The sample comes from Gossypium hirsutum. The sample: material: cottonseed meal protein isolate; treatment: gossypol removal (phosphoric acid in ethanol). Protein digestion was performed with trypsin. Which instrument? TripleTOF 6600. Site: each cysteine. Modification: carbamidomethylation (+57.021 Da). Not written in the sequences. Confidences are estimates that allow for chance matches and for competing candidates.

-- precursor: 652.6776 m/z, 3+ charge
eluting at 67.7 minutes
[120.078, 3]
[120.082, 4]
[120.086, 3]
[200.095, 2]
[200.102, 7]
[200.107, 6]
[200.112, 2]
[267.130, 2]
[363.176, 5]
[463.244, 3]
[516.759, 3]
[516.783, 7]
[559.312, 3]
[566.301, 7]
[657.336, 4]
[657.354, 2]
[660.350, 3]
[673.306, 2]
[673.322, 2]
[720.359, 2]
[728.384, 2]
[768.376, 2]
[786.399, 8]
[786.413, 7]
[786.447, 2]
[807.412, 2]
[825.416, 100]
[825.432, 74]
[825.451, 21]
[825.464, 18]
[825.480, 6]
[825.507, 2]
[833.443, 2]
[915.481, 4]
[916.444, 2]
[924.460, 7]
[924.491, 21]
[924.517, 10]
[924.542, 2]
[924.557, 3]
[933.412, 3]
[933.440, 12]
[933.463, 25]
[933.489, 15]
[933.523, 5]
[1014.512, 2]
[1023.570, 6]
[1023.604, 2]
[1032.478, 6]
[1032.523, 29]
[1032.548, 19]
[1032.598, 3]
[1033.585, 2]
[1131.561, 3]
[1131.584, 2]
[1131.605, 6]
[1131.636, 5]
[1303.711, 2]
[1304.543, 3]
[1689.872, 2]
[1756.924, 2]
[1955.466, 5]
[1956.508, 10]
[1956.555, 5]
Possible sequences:
#1 AQLSTGDIFVVPAGHPVTF (prob. 50%)
#2 AQLSTGDLFVVPAGHPVTF (prob. 50%)
The I/L forms fit the peaks equally well.
Peaks accounted for (first sequence): 825.432 y8 | 933.463 b9 | 924.491 y9 | 1032.548 b10 | 786.399 b8 | 200.102 b2 | 1023.570 y10 | 1131.605 b11 | 363.176 PAGH internal | 657.336 y6 | 120.082 imm. F | 728.384 y7 | 807.412 y8-H2O | 1014.512 b10-H2O | 267.130 y2 | 768.376 b8-H2O | 1689.872 b17 | 1756.924 y17 | 916.444 b9-NH3 | 673.322 b7